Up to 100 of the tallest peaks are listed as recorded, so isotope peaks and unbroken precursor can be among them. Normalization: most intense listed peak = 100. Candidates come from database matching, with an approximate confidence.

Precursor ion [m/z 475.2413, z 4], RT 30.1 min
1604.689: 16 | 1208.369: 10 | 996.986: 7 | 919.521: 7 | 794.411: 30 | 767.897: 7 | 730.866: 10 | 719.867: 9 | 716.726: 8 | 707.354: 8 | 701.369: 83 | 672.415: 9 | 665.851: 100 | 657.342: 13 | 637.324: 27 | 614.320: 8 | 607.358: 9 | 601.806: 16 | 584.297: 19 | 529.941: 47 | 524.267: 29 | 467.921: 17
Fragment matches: y11²⁺ at 665.85; y12²⁺ +A at 701.37; y13²⁺ +W at 794.41; y13³⁺ at 529.94; y14³⁺ +Y at 584.30; y11-NH3²⁺ at 657.34
Candidates: {"FYWAPTREDRIGVC[+57.0215]K": "90%"}
Modifications: carbamidomethylation on C14
Elemental formula: C86H128N24O23S
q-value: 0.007
Observed mass: 1896.936 Da
Stretches of unproven order: P5-K15

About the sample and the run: The sample material stems from Arabidopsis thaliana. Sample conditions: strain: Col-0; time: 2.5 weeks growth; medium: soil, 16 hour photoperiod. Proteins were digested with trypsin. The experiment used Q Exactive as its mass spectrometer.